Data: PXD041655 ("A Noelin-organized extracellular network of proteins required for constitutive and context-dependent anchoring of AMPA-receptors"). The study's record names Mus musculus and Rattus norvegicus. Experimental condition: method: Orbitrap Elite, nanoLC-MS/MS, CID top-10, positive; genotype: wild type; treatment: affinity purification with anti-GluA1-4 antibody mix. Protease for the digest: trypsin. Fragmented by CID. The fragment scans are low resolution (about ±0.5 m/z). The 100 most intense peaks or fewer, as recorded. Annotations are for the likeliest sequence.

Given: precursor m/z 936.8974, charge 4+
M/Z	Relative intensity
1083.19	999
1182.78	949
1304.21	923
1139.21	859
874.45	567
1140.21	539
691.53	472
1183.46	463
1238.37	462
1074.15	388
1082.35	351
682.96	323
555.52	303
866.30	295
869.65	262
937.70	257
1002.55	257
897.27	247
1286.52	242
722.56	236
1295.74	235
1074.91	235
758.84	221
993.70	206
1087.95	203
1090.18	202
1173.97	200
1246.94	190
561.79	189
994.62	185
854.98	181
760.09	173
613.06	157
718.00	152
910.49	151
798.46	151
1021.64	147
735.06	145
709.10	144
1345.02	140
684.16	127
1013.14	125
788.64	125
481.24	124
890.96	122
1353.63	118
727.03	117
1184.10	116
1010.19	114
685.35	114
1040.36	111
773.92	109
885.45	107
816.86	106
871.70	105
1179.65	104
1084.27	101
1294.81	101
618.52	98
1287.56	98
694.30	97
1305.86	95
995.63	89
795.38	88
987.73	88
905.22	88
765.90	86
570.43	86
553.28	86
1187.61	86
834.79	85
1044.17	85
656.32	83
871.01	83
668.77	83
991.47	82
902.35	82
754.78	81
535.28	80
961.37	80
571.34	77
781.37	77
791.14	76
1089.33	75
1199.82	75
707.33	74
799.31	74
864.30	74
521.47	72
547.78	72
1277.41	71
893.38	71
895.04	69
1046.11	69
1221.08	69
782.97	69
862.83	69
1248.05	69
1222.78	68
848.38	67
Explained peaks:
* 866.30 = y7
* 555.52 = y9²⁺ +DK
* 1353.63 = y11 +ED
* 1002.55 = y16²⁺
* 1082.35 = y17²⁺ +C(+57.02)
* 1139.21 = y18²⁺ +L
* 1182.78 = y19²⁺ +S
* 798.46 = b8
* 1040.36 = b10 +QN
* 570.43 = b11²⁺ +V
* 691.53 = b13²⁺ +NQ
* 735.06 = b14²⁺ +S
* 871.70 = b16²⁺ +LC(+57.02)
* 848.38 = y7-H2O
* 553.28 = b6-H2O
* 781.37 = b8-NH3
* 799.31 = b8+i
Possible sequences:
1. MGSSHAINQNVNQSLC(+57.02)QEDDYEDDKPTNYSER - 0.99
Monoisotopic mass: 3743.5700 Da | Error: -2.5 ppm | Matched intensity: 24% | Protein: Adenomatous polyposis coli protein (Apc, Q61315) | Location: 1113-1144 | Protein's organism: Mus musculus | Order taken from the database: M1-N8, Q9-N10, N12-Q13, Q17-Y21, E22-D23, D24-K25, P26-R32